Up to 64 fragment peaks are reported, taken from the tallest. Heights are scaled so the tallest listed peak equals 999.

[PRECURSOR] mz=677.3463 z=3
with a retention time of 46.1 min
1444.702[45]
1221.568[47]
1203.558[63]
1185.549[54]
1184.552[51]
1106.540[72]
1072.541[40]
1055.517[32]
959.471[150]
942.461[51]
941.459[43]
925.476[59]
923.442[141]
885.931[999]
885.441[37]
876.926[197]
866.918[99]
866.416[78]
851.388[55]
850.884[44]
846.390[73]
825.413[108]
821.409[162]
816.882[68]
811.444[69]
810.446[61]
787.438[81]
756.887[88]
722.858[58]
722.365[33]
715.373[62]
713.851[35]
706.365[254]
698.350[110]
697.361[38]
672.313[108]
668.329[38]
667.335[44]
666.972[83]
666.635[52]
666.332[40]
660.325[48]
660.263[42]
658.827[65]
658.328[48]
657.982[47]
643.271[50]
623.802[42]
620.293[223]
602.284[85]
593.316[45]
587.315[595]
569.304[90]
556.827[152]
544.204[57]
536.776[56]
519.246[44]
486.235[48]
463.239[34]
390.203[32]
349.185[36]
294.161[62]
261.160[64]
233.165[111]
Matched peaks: no assignments
Best candidate: unknown
Precursor neutral mass: 2029.017 Da

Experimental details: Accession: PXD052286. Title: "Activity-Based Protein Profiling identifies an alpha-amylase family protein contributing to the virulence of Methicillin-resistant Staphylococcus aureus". Material from Staphylococcus aureus was analysed. Recorded for this sample: strain: USA300 JE2; material: cells; medium: tryptic soy agar with 100 mM MgCl2; time: 24 h growth; extract: streptavidin enrichment of probe-labelled proteins. The digestion used trypsin. The instrument was LTQ Orbitrap, and the fragmentation method was CID.